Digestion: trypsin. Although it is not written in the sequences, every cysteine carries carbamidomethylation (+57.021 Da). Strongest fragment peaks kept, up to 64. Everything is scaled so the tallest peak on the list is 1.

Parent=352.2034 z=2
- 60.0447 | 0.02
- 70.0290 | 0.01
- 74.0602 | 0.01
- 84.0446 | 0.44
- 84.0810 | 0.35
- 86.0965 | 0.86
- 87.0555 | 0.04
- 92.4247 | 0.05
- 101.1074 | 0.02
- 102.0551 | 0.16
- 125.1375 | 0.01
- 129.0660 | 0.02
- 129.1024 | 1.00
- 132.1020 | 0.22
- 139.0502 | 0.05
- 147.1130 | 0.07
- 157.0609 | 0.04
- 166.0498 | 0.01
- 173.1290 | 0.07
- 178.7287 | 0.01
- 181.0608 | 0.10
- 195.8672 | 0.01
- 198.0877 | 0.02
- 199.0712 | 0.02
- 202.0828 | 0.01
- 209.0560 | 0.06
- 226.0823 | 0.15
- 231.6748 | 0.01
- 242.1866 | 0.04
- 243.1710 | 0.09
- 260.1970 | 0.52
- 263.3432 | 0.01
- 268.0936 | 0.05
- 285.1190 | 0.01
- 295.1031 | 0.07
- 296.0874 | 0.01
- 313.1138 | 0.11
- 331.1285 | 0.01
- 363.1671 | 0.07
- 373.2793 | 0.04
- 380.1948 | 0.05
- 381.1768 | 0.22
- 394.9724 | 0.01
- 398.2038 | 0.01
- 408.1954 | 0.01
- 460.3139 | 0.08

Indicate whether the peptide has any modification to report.
The answer is no.

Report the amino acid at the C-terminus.
K, lysine.

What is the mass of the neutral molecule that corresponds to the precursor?
Result 702.392 Da; calc: (m/z − 1.00728) × 2.

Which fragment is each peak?
147.1130 -> y(1), 260.1970 -> y(2), 373.2793 -> y(3), 460.3139 -> y(4), 331.1285 -> b(4), 129.1024 -> y(1)-H2O, 242.1866 -> y(2)-H2O, 243.1710 -> y(2)-NH3, 226.0823 -> b(3)-H2O, 313.1138 -> b(4)-H2O, 60.0447 -> S immonium, 84.0810 -> K-NH3 immonium, 86.0965 -> L/I immonium, 101.1074 -> K immonium

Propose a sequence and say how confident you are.
ADGSIIK, 95%

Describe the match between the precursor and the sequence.
Theoretical m/z = 352.2029, thus error = +1.5 ppm.